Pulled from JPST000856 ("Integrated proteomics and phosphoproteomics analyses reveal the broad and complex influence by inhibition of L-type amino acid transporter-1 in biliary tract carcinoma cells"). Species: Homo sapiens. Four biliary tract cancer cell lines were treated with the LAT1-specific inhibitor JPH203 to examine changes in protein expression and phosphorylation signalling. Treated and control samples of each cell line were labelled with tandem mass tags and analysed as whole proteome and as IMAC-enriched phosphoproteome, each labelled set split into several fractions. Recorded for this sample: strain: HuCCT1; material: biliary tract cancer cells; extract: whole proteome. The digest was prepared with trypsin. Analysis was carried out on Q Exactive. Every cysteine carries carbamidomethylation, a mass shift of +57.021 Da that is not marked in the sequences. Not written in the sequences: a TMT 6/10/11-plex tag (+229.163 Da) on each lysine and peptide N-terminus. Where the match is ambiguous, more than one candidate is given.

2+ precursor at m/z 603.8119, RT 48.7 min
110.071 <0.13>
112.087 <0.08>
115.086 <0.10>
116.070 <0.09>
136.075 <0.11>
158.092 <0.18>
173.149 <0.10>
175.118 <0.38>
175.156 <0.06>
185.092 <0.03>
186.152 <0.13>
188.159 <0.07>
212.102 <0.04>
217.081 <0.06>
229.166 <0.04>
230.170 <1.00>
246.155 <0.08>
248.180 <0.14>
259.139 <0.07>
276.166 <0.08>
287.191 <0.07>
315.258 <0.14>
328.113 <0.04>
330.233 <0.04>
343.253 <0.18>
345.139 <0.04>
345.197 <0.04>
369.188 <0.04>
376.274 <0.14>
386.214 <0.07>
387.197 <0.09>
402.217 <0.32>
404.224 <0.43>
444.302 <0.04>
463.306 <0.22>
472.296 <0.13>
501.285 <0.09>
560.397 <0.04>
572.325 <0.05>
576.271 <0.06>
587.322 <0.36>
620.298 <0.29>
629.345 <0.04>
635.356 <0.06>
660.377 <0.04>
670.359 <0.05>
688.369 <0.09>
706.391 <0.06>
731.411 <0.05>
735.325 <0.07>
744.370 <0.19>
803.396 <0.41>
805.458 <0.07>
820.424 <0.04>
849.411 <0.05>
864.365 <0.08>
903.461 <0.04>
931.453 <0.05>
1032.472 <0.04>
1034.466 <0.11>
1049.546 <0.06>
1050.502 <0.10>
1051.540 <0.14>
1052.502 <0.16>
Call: LEDTDQTR
Confidence: 0.99
PTMs: only the fixed ones | Elemental formula: C46[13C]4H84N13[15N]O20 | Intensity explained: 57% | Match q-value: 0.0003 | From protein: Nondiscriminating glutamyl-tRNA synthetase EARS2, mitochondrial (EARS2, Q5JPH6) | Position in protein: 75-82
Peaks accounted for: 112.087 = imm(R-NH3) | 158.092 = y(1)-NH3 | 175.118 = y(1) | 217.081 = DT internal | 230.170 = whole tag | 259.139 = y(2)-NH3 | 276.166 = y(2) | 315.258 = a(1) | 343.253 = b(1) | 345.139 = TDQ internal | 386.214 = y(3)-H2O | 387.197 = y(3)-NH3 | 404.224 = y(3) | 444.302 = a(2) | 472.296 = b(2) | 587.322 = b(3) | 620.298 = y(5) | 660.377 = a(4) | 670.359 = b(4)-H2O | 688.369 = b(4) | 735.325 = y(6) | 803.396 = b(5) | 864.365 = y(7) | 903.461 = a(6) | 931.453 = b(6)